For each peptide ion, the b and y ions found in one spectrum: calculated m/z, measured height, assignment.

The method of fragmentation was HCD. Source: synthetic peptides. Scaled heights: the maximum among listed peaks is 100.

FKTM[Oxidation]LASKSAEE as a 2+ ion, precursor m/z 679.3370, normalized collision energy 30
148.0604 27 y1+
276.1707 98 b2+
277.1030 20 y2+
348.1401 4 y3+
377.2183 21 b3+
435.1722 6 y4+
505.7706 8 b9++
524.2537 10 b4+
541.2892 19 b10++
563.2672 15 y5+
605.8029 100 y11++
637.3378 21 b5+
650.2991 40 y6+
708.3749 19 b6+
721.3363 53 y7+
795.4069 11 b7+
834.4203 35 y8+
923.5019 15 b8+
981.4557 22 y9+
1010.5339 9 b9+
1081.5710 17 b10+
1082.5034 83 y10+

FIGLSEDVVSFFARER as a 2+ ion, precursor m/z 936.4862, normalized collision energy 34
175.1190 37 y1+
261.1598 29 b2+
304.1616 6 y2+
318.1812 60 b3+
431.2653 5 b4+
460.2627 4 y3+
506.2722 4 y8++
518.2973 4 b5+
531.2997 6 y4+
555.8063 100 y9++
613.3198 24 y10++
677.8411 4 y11++
678.3682 6 y5+
721.3572 9 y12++
762.3668 10 b7+
777.8992 7 y13++
806.4099 33 y14++
825.4366 7 y6+
861.4352 4 b8+
862.9520 12 y15++
912.4686 17 y7+
1011.5370 12 y8+
1110.6055 15 y9+
1225.6324 7 y10+
1354.6750 4 y11+
1441.7070 13 y12+
1611.8125 6 y14+
1697.8534 7 b15+

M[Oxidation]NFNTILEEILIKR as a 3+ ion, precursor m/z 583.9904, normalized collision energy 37
175.1190 55 y1+
262.0856 35 b2+
265.1947 9 y4++
303.2139 30 y2+
321.7367 8 y5++
386.2580 4 y6++
409.1540 21 b3+
416.2980 59 y3+
450.7793 5 y7++
507.3213 16 y8++
523.1970 10 b4+
529.3820 100 y4+
563.8633 5 y9++
614.3872 5 y10++
624.2446 21 b5+
642.4661 59 y5+
671.4086 3 y11++
737.3287 6 b6+
744.9429 1 y12++
771.5087 62 y6+
850.4128 1 b7+
900.5513 80 y7+
1013.6354 80 y8+
1126.7194 11 y9+
1227.7671 6 y10+
1341.8101 2 y11+

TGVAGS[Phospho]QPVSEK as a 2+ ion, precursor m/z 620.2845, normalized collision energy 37
147.1128 44 y1+
159.0764 57 b2+
258.1448 57 b3+
276.1554 7 y2+
329.1819 5 b4+
363.1874 48 y3+
386.2034 3 b5+
462.2558 4 y4+
559.3086 100 y5+
687.3672 11 y6+
854.3655 3 y7+
911.3870 3 y8+
982.4241 11 y9+